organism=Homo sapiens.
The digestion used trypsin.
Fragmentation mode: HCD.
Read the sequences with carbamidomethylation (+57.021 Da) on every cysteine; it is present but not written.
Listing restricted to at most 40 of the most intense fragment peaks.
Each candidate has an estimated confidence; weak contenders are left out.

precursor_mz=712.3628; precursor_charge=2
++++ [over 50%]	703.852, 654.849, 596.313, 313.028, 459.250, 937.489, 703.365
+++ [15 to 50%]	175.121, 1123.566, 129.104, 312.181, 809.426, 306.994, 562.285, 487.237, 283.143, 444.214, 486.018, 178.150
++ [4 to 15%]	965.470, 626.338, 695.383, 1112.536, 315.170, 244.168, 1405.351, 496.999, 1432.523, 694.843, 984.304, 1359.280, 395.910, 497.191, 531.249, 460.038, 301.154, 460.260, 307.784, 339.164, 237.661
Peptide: DGKWQ[Deamidated]IVHFHR (prob. 99%)
Modifications: deamidation on Q5 | Calculated monoisotopic mass: 1422.7157 Da | Backbone bonds with an ion: 9 of 10 | Protein match: Calcium/calmodulin-dependent protein kinase type II subunit alpha (CAMK2A, Q9UQM7) | Organism: Homo sapiens
What each peak is: y1 at 175.121, y2 at 312.181, y3 at 459.250, y4 at 596.313, y5 at 695.383, y7 at 937.489, y8 at 1123.566, y8++ at 562.285, y9++ at 626.338, y10++ at 654.849, b3 at 301.154, b4 at 487.237, b8 at 965.470, b9 at 1112.536, b3-H2O at 283.143, parent-H2O++ at 703.365, parent-NH3++ at 703.852